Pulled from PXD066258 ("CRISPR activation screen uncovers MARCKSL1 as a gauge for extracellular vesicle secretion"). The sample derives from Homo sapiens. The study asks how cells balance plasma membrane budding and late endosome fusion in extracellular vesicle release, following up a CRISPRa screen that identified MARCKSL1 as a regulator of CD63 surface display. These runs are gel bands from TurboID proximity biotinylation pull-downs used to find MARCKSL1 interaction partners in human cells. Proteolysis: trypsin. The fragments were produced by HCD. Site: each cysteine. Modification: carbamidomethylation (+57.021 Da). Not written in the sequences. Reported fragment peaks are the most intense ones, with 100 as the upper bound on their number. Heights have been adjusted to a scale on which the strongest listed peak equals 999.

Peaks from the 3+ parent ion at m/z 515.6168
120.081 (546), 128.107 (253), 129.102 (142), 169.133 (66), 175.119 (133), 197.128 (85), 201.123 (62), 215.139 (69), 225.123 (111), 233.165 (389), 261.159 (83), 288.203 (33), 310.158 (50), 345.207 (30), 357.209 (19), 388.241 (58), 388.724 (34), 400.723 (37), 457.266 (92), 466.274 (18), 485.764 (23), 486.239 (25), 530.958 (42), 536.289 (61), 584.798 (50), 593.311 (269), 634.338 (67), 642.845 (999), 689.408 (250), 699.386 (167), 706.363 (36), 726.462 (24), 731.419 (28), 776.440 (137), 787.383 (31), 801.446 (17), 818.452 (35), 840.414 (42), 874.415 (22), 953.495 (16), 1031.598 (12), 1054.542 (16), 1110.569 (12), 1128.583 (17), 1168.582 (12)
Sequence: FIVNTLK[Biotin]DGRR
Conf.: 90%
PTMs: biotinylation on K7
Molecular formula: C68H113N21O18S
Calculated mass: 1543.8293 Da
Error: -0.5 ppm
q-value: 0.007
Taxon: Homo sapiens
Neutral mass: 1543.829 Da
Order not shown by the fragments: L6-D8, G9-R10
What each peak is: 175.119: y1 | 388.241: y3 | 485.764: y6^2 | 536.289: y7^2 | 593.311: y8^2 | 642.845: y9^2 | 699.386: y10^2 | 261.159: b2 | 486.239: y4-17 | 840.414: y5-17 | 953.495: y6-17 | 1054.542: y7-17 | 1168.582: y8-17 | 584.798: y8-17^2 | 233.165: a2 | 197.128: internal TL-18 | 215.139: internal TL | 120.081: imm F